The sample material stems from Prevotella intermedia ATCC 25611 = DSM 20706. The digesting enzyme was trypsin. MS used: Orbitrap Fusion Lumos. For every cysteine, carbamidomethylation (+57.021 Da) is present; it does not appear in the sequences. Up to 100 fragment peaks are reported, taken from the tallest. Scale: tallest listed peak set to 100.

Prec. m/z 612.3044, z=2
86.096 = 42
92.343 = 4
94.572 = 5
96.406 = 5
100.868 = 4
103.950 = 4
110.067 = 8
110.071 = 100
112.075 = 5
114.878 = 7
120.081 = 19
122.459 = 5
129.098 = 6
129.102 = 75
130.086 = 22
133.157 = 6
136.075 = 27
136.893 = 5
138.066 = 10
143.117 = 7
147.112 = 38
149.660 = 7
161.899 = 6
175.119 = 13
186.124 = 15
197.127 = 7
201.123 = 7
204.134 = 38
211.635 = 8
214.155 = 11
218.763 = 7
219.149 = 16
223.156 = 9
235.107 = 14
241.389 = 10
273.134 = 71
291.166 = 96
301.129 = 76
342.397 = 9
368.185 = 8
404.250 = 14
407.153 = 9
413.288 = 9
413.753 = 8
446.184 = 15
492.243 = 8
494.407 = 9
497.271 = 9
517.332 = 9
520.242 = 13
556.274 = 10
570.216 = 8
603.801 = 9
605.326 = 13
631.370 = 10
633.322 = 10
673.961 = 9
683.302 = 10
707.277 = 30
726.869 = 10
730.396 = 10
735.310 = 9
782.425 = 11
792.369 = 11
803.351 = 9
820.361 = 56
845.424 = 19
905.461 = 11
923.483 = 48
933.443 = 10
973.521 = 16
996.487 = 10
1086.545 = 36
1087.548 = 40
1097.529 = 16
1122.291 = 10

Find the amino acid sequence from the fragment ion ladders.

The precursor at m/z 612.3044, charge 2+, has a neutral mass of 1222.594 Da.

y series (read from the C-terminus; start 19.018, water plus a proton):
y1 147.112: +128.094 = K
y2 204.134: +57.022 = G
y3 291.166: +87.032 = S
y4 404.250: +113.084 = L/I
y5 517.332: +113.082 = L/I
y6 631.370: +114.038 = N
y8 923.483: +292.113 = a gap consistent with E + Y
y9 1086.545: +163.062 = Y
The gap from the last y ion to the whole peptide (MH+) is 137.06, which corresponds to H

b series, N-terminal end first, starting from the mass of a proton (1.007):
b2 301.129: +300.122 = a gap consistent with H + Y, or N + W
b? 707.277: +406.148 = a gap (residues unknown)
b? 820.361: +113.084 = L/I
b? 933.443: +113.082 = L/I
The whole peptide (MH+ - H2O) lies 272.15 above the last b ion, matching a gap (residues unknown)

Reading, N- to C-terminus: HY<292.113>NLLSGK (unresolved stretches are given as masses). Leu and Ile weigh the same, so both are written L.

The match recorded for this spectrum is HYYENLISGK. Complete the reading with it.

- YE: calculated 292.106, observed 292.113
Its calculated mass is 1222.598 Da, and the precursor gives 1222.594.

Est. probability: 0.99
Explained peaks:
110.071,Imm-H
291.166,y3+
301.129,b2+
129.102,y1-H2O+
273.134,a2+
820.361,b6+
923.483,y8+
86.096,Imm-L/I
1087.548,y9+ isotope
204.134,y2+
147.112,y1+
1086.545,y9+
707.277,b5+
136.075,Imm-Y
130.086,y1-NH3+
446.184,b3-H2O+
186.124,y2-H2O+
404.250,y4+
520.242,YENL internal
792.369,a6+
933.443,b7+
631.370,y6+
407.153,YEN internal
517.332,y5+
570.216,YYEN internal
201.123,IS internal